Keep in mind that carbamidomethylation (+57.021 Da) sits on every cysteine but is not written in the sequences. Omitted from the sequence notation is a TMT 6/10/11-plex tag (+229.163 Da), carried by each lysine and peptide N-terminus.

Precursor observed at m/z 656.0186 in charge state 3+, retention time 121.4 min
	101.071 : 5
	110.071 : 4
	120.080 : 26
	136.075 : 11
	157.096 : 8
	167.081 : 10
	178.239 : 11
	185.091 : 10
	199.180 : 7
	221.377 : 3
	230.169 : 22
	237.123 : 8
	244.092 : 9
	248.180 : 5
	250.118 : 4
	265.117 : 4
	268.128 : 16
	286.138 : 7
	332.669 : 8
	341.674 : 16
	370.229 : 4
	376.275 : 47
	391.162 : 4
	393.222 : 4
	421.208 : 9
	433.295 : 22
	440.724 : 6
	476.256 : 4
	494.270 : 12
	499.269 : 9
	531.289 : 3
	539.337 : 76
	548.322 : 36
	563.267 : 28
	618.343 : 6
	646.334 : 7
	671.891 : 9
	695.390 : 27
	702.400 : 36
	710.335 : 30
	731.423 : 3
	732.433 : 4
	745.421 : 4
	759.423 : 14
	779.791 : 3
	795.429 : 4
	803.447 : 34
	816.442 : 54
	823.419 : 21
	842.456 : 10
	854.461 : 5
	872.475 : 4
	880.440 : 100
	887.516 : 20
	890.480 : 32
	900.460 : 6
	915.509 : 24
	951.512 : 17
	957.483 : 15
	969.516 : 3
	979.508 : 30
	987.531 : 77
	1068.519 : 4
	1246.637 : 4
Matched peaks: {"376.275": "y1 +K", "539.337": "y2 +Y", "702.400": "y3 +Y", "803.447": "y4 +T", "890.480": "y5 +S", "987.531": "y6 +P", "494.270": "y6²⁺", "563.267": "b3 +GM(+15.99)E", "710.335": "b4 +F", "823.419": "b5 +L", "880.440": "b6 +G", "979.508": "b7 +V", "393.222": "y4-H2O²⁺", "872.475": "y5-H2O", "969.516": "y6-H2O", "370.229": "b2-CH4SO", "499.269": "b3-CH4SO", "646.334": "b4-CH4SO", "759.423": "b5-CH4SO", "816.442": "b6-CH4SO", "915.509": "b7-CH4SO", "1246.637": "b10-H2O", "795.429": "a5", "951.512": "a7", "157.096": "int GV", "167.081": "int PS-H2O", "185.091": "int PS", "237.123": "int TY-CO", "265.117": "int TY", "268.128": "int PST-H2O", "286.138": "int PST", "120.080": "immonium F", "136.075": "immonium Y", "230.169": "cleaved tag"}
Best match: GM(+15.99)EFLGVPSTYYK
Confidence in the match: 99%
Modifications: oxidation on M2
Molecular formula: C86[13C]8H142N16[15N]2O25S
Intensity explained: 75%
Bond coverage: 10 of 12
From protein: 4-hydroxyphenylpyruvate dioxygenase (HPD, A0ABI7Z1G3)
Residues: 285-297
Protein's organism: Felis catus
Order not fixed by the main ion series: G1-E3

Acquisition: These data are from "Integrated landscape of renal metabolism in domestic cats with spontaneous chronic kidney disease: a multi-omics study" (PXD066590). The sample was sourced from Felis catus. Recorded for this sample: material: kidney cortex. The protease used was trypsin. Acquired on Orbitrap Fusion Lumos.